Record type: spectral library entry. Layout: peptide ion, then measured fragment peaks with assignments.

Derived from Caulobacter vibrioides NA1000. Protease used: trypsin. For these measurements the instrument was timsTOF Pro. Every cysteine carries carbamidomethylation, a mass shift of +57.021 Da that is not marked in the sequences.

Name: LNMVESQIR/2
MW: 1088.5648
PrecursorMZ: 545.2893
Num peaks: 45
203.119 2
211.107 3 b2-NH3
218.096 2
228.133 12 b2
266.147 5
271.176 2 y2-NH3
288.202 2 y2
309.116 1
314.152 2
327.132 1 internal ESQ-H2O
328.134 2
342.149 8 b3-NH3
345.140 2 internal ESQ
345.158 2 internal NMV
357.178 1
359.175 9 b3
360.163 3
365.219 2
381.227 2
399.235 3 y3-NH3
413.220 11
415.211 1
416.260 4 y3
441.220 2 b4-NH3
489.247 1
503.291 26 y4
522.254 2
536.777 1 precursor-NH3(2+)
614.326 9 y5-H2O
632.335 100 y5
660.363 1
713.391 1 y6-H2O
731.378 1
731.403 66 y6
741.392 1
844.429 1 y7-H2O
846.434 2
862.443 46 y7
872.424 2
941.426 1
942.452 1
959.449 2
976.487 15 y8
987.447 4
1072.545 3
Confidence: very strong